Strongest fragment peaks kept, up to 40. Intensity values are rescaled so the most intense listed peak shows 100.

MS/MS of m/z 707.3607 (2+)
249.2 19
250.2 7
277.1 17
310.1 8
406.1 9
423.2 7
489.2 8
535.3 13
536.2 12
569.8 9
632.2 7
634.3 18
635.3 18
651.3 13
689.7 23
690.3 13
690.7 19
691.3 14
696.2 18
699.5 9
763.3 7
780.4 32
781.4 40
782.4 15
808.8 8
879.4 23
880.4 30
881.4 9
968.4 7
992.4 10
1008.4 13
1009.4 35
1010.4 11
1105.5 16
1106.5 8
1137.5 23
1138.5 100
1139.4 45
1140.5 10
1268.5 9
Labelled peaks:
  310.1 y2
  423.2 y3
  651.3 y5
  780.4 y6
  879.4 y7
  1008.4 y8
  1137.5 y9
  569.8 y9^2
  277.1 b2
  406.1 b3
  535.3 b4
  634.3 b5
  249.2 a2
Ranked matches: {"YLEEVEDIIYK": 0.99}
Mods: none; Molecular formula: C66H100N12O22; Calculated monoisotopic mass: 1412.7075 Da; Error: -0.5 ppm; Matched intensity: 29%; Backbone bonds with an ion: 7 of 10; From protein: RNA polymerase II transcription factor B subunit 3 (TFB3, Q03290); Observed mass: 1412.707 Da; Order taken from the database: Y1-L2, D7-I8, Y10-K11

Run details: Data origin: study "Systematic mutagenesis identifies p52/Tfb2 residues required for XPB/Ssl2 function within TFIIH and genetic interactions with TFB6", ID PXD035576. Origin (species): Saccharomyces cerevisiae. Sample conditions: material: Rad3-protein A immunoprecipitate (TFIIH) from whole-cell extract; medium: CSM minus leucine; extract: IgG pull-down, TEV elution, trypsin digest. Digested with trypsin. Spectra were acquired on Orbitrap Eclipse. The fragment scans are low resolution (about ±0.5 m/z).